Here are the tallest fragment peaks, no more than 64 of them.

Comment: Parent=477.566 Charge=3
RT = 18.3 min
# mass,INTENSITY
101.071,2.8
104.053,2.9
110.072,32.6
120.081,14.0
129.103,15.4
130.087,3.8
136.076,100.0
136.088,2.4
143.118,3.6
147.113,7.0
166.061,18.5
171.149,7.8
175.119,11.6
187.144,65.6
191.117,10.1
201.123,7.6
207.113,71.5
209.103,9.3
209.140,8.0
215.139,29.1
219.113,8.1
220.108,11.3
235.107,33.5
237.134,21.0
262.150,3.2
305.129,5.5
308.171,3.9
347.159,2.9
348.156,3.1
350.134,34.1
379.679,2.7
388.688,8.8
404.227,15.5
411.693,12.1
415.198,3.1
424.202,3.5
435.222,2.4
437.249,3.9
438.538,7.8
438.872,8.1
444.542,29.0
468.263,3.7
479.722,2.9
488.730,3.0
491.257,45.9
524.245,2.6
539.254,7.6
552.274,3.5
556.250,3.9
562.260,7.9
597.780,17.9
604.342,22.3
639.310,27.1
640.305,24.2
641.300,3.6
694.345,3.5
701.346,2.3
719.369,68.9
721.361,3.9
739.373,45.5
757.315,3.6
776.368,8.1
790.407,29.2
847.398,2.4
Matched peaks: y1 +R (175.119) | y3 +YV (437.249) | y4 +D (552.274) | y5 +S (639.310) | y6 +H (776.368) | y6++ (388.688) | y7 +A (847.398) | y7++ (424.202) | y8++ +E (488.730) | y9++ +F (562.260) | y10++ +A (597.780) | y11+++ +H (444.542) | b2 +VH (237.134) | b3 +A (308.171) | y6-H2O++ (379.679) | y7-H2O++ (415.198) | y8-H2O++ (479.722) | a2 (209.140) | internal AFE (348.156) | Imm-H (110.072) | Imm-F (120.081) | Imm-Y (136.076)
Rank 1: VHAFEAHSDYVR (0.99)
Modified residues: none
Formula: C64H91N19O19
Theoretical neutral mass: 1429.6739 Da
Explained intensity: 32%
Backbone bonds with an ion: 10 of 11
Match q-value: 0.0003
Protein: Coatomer subunit beta' (PSYICH_LOCUS5476, A0A9P0CRC7)
Location: 92-103
Protein's organism: Psylliodes chrysocephalus
Order not fixed by the main ion series: Y10-V11

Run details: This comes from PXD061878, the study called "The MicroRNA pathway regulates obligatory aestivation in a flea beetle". This sample is of Psylliodes chrysocephalus origin. The study asks whether the microRNA pathway regulates obligatory summer dormancy (aestivation) in the cabbage stem flea beetle. Female adults fed dsRNA against Dicer-1 and Drosha, or control dsRNA against GFP, were sampled before aestivation (5 days) and during aestivation (15 days), with controls also at 30 days. Whole-body proteomes were compared by label-free quantification. Enzyme used for proteolysis: trypsin. The instrument in this experiment was Q Exactive; ions were fragmented by HCD.